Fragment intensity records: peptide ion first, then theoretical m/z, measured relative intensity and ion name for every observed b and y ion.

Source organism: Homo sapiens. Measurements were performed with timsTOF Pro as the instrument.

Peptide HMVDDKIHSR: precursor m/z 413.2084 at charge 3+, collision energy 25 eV
200.109 100 y3²⁺
262.151 90 y2
368.175 63 b3
399.210 98 y3
483.202 60 b4
485.259 70 y8²⁺
512.294 50 y4
598.229 52 b5
640.389 59 y5
726.324 39 b6
870.443 15 y7

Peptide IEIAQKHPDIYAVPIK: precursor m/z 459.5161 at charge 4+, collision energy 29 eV
356.218 66 b3
357.250 85 y3
516.777 100 b9²⁺
527.355 47 y5
683.409 68 b6
820.468 75 b7

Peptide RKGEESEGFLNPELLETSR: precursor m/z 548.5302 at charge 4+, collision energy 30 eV
262.151 32 y2
363.199 12 y3
408.696 51 b7²⁺
437.207 47 b8²⁺
471.267 30 b4
472.756 31 y8²⁺
492.241 45 y4
510.741 100 b9²⁺
567.283 52 b10²⁺
600.310 47 b5
605.325 59 y5
624.304 86 b11²⁺
672.831 29 b12²⁺
687.342 31 b6
688.364 16 y12²⁺
718.409 56 y6
816.385 46 b7
847.452 25 y7
873.406 14 b8
944.505 30 y8
1020.474 21 b9

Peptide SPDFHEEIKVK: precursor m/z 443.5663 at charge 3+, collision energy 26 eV
246.181 48 y2
292.627 100 b5²⁺
374.276 25 y3
421.669 69 b7²⁺
441.756 34 y7²⁺
515.290 62 y8²⁺
542.259 16 b9²⁺
572.803 56 y9²⁺
616.403 55 y5
621.330 88 y10²⁺
745.445 42 y6
842.332 34 b7
882.504 53 y7
1144.600 36 y9

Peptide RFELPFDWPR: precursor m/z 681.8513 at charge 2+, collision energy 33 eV
433.219 38 b3
458.251 100 y3
546.303 12 b4
817.399 28 y6
905.452 75 b7
930.483 38 y7
1059.526 17 y8
1091.531 26 b8
1206.594 13 y9

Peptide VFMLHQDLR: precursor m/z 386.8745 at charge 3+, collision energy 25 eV
247.144 35 b2
288.203 100 y2
334.677 75 y5²⁺
391.219 30 y6²⁺
403.230 33 y3
436.210 42 b7²⁺
456.740 61 y7²⁺
530.274 50 y8²⁺
531.289 58 y4
668.347 99 y5
781.432 78 y6
912.472 18 y7

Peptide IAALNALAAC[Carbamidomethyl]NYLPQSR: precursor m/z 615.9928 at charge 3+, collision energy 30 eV
244.135 35 y4²⁺
369.250 20 b4
390.210 19 y3
483.293 17 b5
487.262 100 y4
554.330 20 b6
600.346 18 y5
667.414 23 b7
738.451 16 b8
763.410 18 y6
809.488 10 b9
877.453 10 y7
969.519 9 b10
1037.483 6 y8
1108.520 7 y9
1179.557 5 y10

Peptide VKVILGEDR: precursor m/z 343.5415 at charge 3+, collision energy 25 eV
290.146 74 y2
327.239 73 b3
370.239 60 b7²⁺
419.188 69 y3
476.210 100 y4
589.294 48 y5
702.378 77 y6
801.446 42 y7

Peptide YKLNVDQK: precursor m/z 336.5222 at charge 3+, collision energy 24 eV
292.166 100 b2
390.198 55 y3
405.250 81 b3
603.310 32 y5
716.394 27 y6

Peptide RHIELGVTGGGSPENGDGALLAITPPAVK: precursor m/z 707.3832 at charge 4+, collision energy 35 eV
256.166 7 y5²⁺
325.193 46 b5²⁺
353.703 38 b6²⁺
403.238 4 b7²⁺
407.251 29 b3
414.271 100 y4
510.783 32 b10²⁺
511.324 80 y5
536.294 33 b4
539.294 38 b11²⁺
612.372 43 y6
649.378 24 b5
695.857 25 b14²⁺
706.399 38 b6
725.456 50 y7
781.390 25 b16²⁺
796.493 49 y8
805.468 18 b7
831.957 24 y17²⁺
867.414 40 b18²⁺
902.932 22 b19²⁺
903.983 12 y19²⁺
906.516 37 b8
909.577 52 y9
959.474 17 b20²⁺
963.537 8 b9
1011.529 19 y22²⁺
1020.559 16 b10
1022.661 21 y10
1051.535 17 b22²⁺
1077.580 19 b11
1150.719 7 y12
1164.612 23 b12

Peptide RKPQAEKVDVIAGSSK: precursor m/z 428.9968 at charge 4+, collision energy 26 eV
234.145 41 y2
321.177 32 y3
355.701 42 b6²⁺
378.198 25 y4
382.256 30 b3
419.748 26 b7²⁺
449.235 100 y5
469.283 62 b8²⁺
502.293 45 y10²⁺
510.315 28 b4
526.796 44 b9²⁺
562.320 23 y6
576.330 71 b10²⁺
581.352 25 b5
710.394 25 b6
776.415 12 y8
838.489 8 b7
937.558 23 b8
1052.585 15 b9

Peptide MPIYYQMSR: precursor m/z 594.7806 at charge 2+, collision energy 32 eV
505.248 41 b4
521.250 93 y4
684.313 29 y5
847.377 100 y6
960.461 30 y7
1057.514 50 y8

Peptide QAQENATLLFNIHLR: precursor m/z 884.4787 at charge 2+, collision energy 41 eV
288.203 35 y2
328.162 36 b3
425.262 100 y3
457.204 36 b4
538.346 21 y4
571.247 5 b5
642.284 40 b6
652.389 30 y5
743.332 24 b7
799.457 45 y6
856.416 5 b8
912.541 48 y7
969.500 28 b9
1025.625 10 y8
1116.568 24 b10
1126.673 33 y9
1197.710 38 y10
1311.753 36 y11